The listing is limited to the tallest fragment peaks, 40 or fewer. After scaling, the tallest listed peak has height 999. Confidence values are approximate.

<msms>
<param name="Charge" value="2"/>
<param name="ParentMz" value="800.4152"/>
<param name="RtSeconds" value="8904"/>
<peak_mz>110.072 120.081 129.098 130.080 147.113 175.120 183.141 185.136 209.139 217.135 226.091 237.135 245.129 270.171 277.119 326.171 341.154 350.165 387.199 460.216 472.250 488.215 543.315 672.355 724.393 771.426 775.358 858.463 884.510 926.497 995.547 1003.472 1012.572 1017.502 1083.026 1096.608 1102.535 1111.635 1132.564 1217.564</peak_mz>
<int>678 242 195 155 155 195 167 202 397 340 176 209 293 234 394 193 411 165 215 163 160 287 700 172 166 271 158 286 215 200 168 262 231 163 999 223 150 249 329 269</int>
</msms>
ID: VGILDVDLC[Methylthio]GPSIPR
Confidence: 0.90
Precursor mass error: -0.1 ppm
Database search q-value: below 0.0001
Protein: Cytosolic Fe-S cluster assembly factor NUBP2 (NUBP2, Q5ZKV4)
Location: 47-61
Protein's organism: Gallus gallus
Order not fixed by the main ion series: V1-L4, D7-L8, C9-P14
Peak identities:
175.120,y1
775.358,y7
1003.472,y9
1102.535,y10
1217.564,y11

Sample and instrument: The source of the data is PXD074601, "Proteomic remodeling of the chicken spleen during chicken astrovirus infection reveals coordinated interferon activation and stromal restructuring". Species sampled: Gallus gallus. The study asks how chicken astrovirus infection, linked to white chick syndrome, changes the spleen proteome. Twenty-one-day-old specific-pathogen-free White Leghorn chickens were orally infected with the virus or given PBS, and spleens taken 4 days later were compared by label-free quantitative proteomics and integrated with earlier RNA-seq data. The sample: strain: specific-pathogen-free White Leghorn; material: spleen; time: 4 days post-infection. Digest: trypsin. Run on Q Exactive.